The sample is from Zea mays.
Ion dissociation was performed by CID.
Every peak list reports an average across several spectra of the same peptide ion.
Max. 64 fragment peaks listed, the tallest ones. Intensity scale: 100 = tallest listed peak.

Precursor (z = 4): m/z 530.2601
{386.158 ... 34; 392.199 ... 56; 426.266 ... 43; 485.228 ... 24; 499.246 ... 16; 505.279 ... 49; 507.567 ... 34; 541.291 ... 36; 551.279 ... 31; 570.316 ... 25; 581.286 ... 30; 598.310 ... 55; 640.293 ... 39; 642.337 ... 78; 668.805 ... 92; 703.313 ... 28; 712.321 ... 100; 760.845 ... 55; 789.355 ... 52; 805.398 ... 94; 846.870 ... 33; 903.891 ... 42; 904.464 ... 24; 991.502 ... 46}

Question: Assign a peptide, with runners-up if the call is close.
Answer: VVINDGPSGC[Carbamidomethyl]QSVYHIHVH - 99%

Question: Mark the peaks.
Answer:
y3: 392.199
b4: 426.266
y4: 505.279
y13^3: 507.567
b5: 541.291
y9-H2O^2: 551.279
a6: 570.316
b6-NH3: 581.286
b6: 598.310
y10^2: 640.293
y5: 642.337
y11^2: 668.805
y12-H2O^2: 703.313
y12^2: 712.321
y13^2: 760.845
y14^2: 789.355
y6: 805.398
y15^2: 846.870
y16^2: 903.891
y7: 904.464
y8: 991.502